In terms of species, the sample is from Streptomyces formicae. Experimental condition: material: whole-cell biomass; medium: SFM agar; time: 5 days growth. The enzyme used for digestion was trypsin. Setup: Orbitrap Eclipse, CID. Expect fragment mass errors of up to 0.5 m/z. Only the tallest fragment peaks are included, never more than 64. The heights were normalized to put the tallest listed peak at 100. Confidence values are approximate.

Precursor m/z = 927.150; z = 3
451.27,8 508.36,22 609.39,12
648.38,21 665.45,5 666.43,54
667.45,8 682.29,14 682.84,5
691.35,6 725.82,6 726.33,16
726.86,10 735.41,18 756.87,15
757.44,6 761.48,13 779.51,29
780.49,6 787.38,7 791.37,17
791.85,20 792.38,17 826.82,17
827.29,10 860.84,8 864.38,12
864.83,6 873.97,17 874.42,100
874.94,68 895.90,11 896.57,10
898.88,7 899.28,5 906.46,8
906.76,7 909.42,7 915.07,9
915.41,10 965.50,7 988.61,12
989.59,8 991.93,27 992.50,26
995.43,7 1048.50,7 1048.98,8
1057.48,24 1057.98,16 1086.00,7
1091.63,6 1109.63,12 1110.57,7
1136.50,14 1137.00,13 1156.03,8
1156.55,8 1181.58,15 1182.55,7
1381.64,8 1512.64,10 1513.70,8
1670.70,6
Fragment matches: 451.27 y(1), 508.36 y(2), 609.39 y(3), 648.38 y(4)-18, 666.43 y(4), 667.45 y(4) iso1, 682.29 b(10)-18^2, 756.87 b(11)^2 or y(12)^2, 761.48 y(5)-18, 779.51 y(5), 780.49 y(5) iso1, 791.37 b(5) or b(12)-18^2, 826.82 b(13)-18^2, 864.38 b(14)^2, 898.88 b(15)-18^2, 965.50 y(6), 991.93 b(16)-18^2, 995.43 b(7), 1048.50 b(17)-18^2, 1057.48 b(17)^2, 1086.00 b(18)^2, 1091.63 y(8)-18, 1109.63 y(8), 1110.57 y(8) iso1, 1156.03 b(20)-18^2, 1181.58 b(8), 1182.55 b(8) iso1, 1381.64 b(10), 1512.64 b(11), 1513.70 b(11) iso1, 1670.70 b(13)
Candidate sequences:
* (tmtpro)-GENSVGFWSLMSAGSWLGTGK(tmtpro) | confident, 99%
Modifications: a TMTpro tag on the N-terminus and a TMTpro tag on K21
Monoisotopic mass: 2778.4296 Da
Intensity explained: 46%
Protein: Putative secreted protease (KY5_3060c, A0A291Q939)
Location: 385-405